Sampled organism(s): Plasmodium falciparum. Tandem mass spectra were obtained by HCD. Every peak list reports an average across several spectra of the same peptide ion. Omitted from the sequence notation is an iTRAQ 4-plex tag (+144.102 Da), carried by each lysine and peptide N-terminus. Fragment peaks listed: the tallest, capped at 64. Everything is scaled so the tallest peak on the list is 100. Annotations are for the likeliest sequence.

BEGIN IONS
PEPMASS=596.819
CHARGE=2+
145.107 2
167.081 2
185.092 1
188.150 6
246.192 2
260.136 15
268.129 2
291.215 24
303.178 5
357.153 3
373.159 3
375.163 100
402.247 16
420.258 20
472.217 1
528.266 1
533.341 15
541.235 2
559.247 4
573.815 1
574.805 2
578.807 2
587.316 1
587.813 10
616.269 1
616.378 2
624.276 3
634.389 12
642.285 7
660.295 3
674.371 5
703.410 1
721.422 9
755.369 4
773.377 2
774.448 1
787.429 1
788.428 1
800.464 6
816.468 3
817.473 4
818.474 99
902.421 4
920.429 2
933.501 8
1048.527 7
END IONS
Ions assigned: 291.22 = y1 +K | 420.26 = y2 +E | 533.34 = y3 +I | 634.39 = y4 +T | 721.42 = y5 +S | 818.47 = y6 +P | 933.50 = y7 +D | 260.14 = b1 +D | 375.16 = b2 +D | 472.22 = b3 +P | 559.25 = b4 +S | 660.30 = b5 +T | 773.38 = b6 +I | 902.42 = b7 +E | 402.25 = y2-H2O | 616.38 = y4-H2O | 703.41 = y5-H2O | 800.46 = y6-H2O | 357.15 = b2-H2O | 541.24 = b4-H2O | 642.29 = b5-H2O | 755.37 = b6-H2O | 587.81 = p-H2O++ | 167.08 = int PS-H2O | 185.09 = int PS | 528.27 = int PSTIE | 145.11 = intact tag
Call: DDPSTIEK - 99%
Modifications: only the fixed ones
Formula: C45[13C]6H85N11[15N]2O19
Bond coverage: 7 of 7
Order not fixed by the main ion series: none